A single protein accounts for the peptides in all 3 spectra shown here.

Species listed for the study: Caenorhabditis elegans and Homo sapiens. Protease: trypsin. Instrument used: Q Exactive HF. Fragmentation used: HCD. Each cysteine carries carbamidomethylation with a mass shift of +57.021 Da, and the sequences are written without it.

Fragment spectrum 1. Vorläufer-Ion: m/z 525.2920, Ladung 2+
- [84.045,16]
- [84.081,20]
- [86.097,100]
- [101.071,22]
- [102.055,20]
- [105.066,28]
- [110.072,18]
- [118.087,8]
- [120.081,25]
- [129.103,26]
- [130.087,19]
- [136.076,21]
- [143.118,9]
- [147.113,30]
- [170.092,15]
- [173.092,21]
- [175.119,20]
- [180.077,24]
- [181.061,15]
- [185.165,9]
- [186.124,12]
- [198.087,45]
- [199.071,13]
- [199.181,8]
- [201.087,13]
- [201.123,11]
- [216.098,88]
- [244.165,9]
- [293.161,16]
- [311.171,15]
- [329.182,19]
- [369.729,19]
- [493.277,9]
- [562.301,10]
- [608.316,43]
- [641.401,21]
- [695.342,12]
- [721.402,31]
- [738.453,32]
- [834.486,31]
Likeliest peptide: SQLLGYVNR (confidence 99%)
Ions assigned: 84.045 (imm(Q-NH3)), 86.097 (imm(L/I)), 101.071 (imm(Q)), 136.076 (imm(Y)), 175.119 (y1), 198.087 (b2-H2O), 199.071 (b2-NH3), 216.098 (b2), 311.171 (b3-H2O), 329.182 (b3), 608.316 (y5), 721.402 (y6), 834.486 (y7)

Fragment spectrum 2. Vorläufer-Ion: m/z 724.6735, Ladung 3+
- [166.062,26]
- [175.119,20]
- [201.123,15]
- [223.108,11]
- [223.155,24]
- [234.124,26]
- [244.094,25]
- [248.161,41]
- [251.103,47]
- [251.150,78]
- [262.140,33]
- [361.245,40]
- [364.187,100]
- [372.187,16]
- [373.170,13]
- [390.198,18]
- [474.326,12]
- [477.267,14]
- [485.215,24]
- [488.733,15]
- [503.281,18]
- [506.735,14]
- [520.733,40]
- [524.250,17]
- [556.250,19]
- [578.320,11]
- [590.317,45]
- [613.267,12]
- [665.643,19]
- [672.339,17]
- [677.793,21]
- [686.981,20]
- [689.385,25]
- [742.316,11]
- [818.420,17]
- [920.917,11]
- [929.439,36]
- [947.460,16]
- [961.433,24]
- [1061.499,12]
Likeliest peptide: LHM[Oxidation]DRNEGAANEEVSLQDK (confidence 99%)
Ions assigned: 201.123 (int SL), 223.155 (a2), 244.094 (int NE), 251.150 (b2), 262.140 (y2), 372.187 (y3-H2O), 373.170 (y3-NH3), 390.198 (y3), 485.215 (b8^2), 503.281 (y4), 520.733 (b9^2), 556.250 (b10^2), 590.317 (y5), 613.267 (b11^2), 677.793 (b12^2), 689.385 (y6), 742.316 (b13^2), 818.420 (y7), 947.460 (y8), 961.433 (y17^2), 1061.499 (y9)

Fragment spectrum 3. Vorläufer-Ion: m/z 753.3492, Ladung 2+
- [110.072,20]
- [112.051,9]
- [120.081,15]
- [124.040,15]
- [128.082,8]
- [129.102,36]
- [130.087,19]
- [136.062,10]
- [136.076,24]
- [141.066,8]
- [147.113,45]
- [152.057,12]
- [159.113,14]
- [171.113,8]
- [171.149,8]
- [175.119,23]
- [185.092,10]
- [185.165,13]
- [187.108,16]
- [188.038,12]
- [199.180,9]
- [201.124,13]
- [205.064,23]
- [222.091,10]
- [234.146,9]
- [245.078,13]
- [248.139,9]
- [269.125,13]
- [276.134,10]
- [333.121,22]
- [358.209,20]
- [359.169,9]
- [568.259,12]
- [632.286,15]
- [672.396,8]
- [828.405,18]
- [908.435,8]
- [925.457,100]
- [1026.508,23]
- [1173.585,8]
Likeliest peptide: GM[Oxidation]QFTPPVNCPNK (confidence 99%)
Ions assigned: 120.081 (imm(F)), 129.102 (y1-H2O), 130.087 (y1-NH3), 141.066 (b2-CH4SO), 147.113 (y1), 205.064 (b2), 248.139 (int QF-CO), 269.125 (b3-CH4SO), 276.134 (int QF), 333.121 (b3), 358.209 (y3), 568.259 (int PPVNC), 632.286 (y5), 828.405 (y7), 908.435 (y8-NH3), 925.457 (y8), 1026.508 (y9), 1173.585 (y10)

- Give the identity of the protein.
  DNA replication licensing factor MCM7 (mcm-7, O16297, Caenorhabditis elegans).

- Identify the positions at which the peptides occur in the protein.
  LHMDRNEGAANEEVSLQDK (117-135), GMQFTPPVNCPNK (210-222), SQLLGYVNR (397-405).

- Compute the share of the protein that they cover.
  They account for 41 of the protein's 730 residues (6%).